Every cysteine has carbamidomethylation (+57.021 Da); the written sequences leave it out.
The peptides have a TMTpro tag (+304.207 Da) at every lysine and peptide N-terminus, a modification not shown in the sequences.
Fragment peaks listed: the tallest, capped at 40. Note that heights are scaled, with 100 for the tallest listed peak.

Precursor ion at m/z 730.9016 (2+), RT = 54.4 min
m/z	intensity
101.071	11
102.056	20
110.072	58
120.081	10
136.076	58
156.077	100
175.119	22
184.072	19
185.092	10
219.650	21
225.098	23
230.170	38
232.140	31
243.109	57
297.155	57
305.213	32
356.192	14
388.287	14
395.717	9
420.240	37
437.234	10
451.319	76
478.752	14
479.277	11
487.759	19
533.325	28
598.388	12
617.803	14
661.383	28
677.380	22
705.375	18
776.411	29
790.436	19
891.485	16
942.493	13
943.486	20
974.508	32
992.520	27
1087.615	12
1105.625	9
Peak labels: 101.071: imm(Q) | 102.056: imm(E) | 110.072: imm(H) | 156.077: y1 | 225.098: y2-H2O | 243.109: y2 | 305.213: intact tag | 356.192: y3 | 420.240: b1 | 533.325: b2 | 661.383: b3 | 790.436: b4 | 891.485: b5 | 974.508: b6-H2O | 992.520: b6
Peptide call: DIQETTILSH
How sure: almost certain, 99%
Modified residues: only the fixed ones
Calculated mass: 1459.7843 Da
Mass error: +3.0 ppm
Bond coverage: 9 of 9
Measured neutral mass: 1459.789 Da
Order not shown by the fragments: none

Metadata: Species of origin: Arabidopsis thaliana. The study asks how autophagy contributes to acquired thermotolerance in Arabidopsis lacking the HSP70 co-chaperone FES1a. atg7 and atg7 fes1a seedlings were heat-acclimated, exposed to lethal heat stress and allowed to recover for 24 h, with unstressed seedlings as controls, in three biological replicates. Proteomes were compared by TMT quantitative proteomics. Recorded for this sample: material: seedlings; medium: MS solid medium. Proteins were cut into peptides with trypsin. The instrument was Q Exactive HF, and the fragmentation method was HCD.